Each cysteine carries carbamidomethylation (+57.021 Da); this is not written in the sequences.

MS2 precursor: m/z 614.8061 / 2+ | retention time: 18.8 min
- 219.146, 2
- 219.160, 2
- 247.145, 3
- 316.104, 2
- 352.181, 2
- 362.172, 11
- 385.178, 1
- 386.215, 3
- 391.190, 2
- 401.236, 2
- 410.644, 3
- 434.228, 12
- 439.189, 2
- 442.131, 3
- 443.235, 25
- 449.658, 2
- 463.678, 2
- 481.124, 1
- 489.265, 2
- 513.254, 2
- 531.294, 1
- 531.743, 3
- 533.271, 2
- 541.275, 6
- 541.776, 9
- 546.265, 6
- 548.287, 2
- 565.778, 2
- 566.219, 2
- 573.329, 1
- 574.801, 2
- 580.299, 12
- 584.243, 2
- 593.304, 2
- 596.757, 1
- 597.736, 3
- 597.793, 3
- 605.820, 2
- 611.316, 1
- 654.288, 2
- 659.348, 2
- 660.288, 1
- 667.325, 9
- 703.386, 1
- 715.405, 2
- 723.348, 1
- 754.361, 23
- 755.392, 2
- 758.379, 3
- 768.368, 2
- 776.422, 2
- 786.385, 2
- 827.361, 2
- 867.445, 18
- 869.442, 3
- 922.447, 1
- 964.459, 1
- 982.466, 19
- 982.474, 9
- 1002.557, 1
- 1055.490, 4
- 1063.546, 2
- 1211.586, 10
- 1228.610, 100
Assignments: 386.215 y3; 443.235 y4; 580.299 y5; 667.325 y6; 754.361 y7; 867.445 y8; 434.228 y8 2+; 982.466 y9; 541.275 y10 2+; 247.145 b2; 362.172 b3; 786.385 b7; 964.459 y9-H2O; 1063.546 y10-H2O; 768.368 b7-H2O; 922.447 b9-H2O; 219.146 a2; 1228.610 prec
Possible identities:
1. FVDLSSHGPNR: 99%
Modifications: none
Theoretical neutral mass: 1227.5996 Da
Bonds covered: 8 of 10
Measured neutral mass: 1227.598 Da
Order taken from the database: P9-R11

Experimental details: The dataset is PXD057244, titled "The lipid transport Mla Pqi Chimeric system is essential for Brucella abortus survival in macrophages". Source organism: Brucella abortus. Conditions of this sample: material: cell lysate; extract: Strep-tag affinity pull-down of MpcA (MagStrep XT beads). Enzymatic digestion was performed using trypsin. Mass spectrometer used: timsTOF Pro.